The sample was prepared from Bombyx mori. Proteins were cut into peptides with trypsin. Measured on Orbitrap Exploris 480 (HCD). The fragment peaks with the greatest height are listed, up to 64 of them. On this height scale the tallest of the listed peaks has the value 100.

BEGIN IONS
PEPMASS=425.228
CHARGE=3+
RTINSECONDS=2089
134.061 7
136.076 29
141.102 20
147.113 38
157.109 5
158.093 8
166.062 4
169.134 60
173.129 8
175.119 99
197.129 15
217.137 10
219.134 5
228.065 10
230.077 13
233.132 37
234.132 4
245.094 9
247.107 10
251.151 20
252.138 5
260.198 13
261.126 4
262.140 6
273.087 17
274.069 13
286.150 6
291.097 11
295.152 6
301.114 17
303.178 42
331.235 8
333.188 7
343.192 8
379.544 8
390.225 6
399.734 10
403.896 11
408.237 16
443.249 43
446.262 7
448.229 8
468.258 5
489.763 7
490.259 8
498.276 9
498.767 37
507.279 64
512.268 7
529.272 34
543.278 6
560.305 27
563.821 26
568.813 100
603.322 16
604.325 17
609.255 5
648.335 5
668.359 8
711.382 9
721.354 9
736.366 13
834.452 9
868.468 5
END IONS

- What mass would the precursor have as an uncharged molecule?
  Neutral mass = 3 × (m/z − 1.00728) = 1272.662 Da.

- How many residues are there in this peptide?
  Length: 10 residues.

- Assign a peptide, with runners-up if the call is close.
  1. M(+15.99)LQSIRPEQR - 99%

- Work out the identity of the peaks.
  {"y1": 175.119, "y2": 303.178, "y4": 529.272, "y5++": 343.192, "y6++": 399.734, "y7++": 443.249, "y8++": 507.279, "y9++": 563.821, "b2": 261.126, "y1-H2O": 157.109, "y1-NH3": 158.093, "y2-NH3": 286.150, "y7-NH3": 868.468, "y8-H2O++": 498.276, "y8-NH3++": 498.767, "b2-CH4SO": 197.129, "a2": 233.132, "precursor-CH4SO+++": 403.896}

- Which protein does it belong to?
  Estrogen sulfotransferase (733034, Q1HPJ5), residues 116 to 125; the same sequence is also encoded elsewhere (other genes: 1).

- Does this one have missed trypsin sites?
  No, none.